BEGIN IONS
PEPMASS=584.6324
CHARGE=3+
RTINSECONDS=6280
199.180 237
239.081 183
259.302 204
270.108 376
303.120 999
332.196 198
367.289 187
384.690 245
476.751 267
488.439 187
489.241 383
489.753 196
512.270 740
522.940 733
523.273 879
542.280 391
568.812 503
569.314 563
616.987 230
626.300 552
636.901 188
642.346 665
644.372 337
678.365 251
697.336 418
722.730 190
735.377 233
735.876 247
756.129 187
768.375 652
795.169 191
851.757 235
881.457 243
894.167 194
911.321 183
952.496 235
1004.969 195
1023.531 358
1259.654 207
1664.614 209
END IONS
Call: AGGPDAFLAALAAHGAGER
Reliability: high
Error: +0.2 ppm | Intensity explained: 61% | Bonds covered: 11 of 18 | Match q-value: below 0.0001 | Taxon: Chlamydomonas reinhardtii | Precursor neutral mass: 1750.875 Da | Order taken from the database: A1-G3, D5-A6, G15-R19
Fragment ions: 523.273 [y16^3+ 13C], 512.270 [y11^2+], 522.940 [y16^3+], 642.346 [y13^2+], 768.375 [y8], 569.314 [y12^2+ 13C], 626.300 [y6], 568.812 [y12^2+], 697.336 [y7], 489.241 [y5], 270.108 [int GPD], 1023.531 [y11], 476.751 [y10^2+], 735.876 [y15^2+ 13C], 384.690 [y8^2+], 881.457 [y9], 952.496 [y10], 735.377 [y15^2+], 332.196 [int AFL]

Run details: organism=Chlamydomonas reinhardtii. Sample details: material: soluble secretome of mating gametes; extract: SDS-PAGE gel slice, tryptic digest. Proteolysis: trypsin. The instrument in this experiment was Orbitrap Fusion.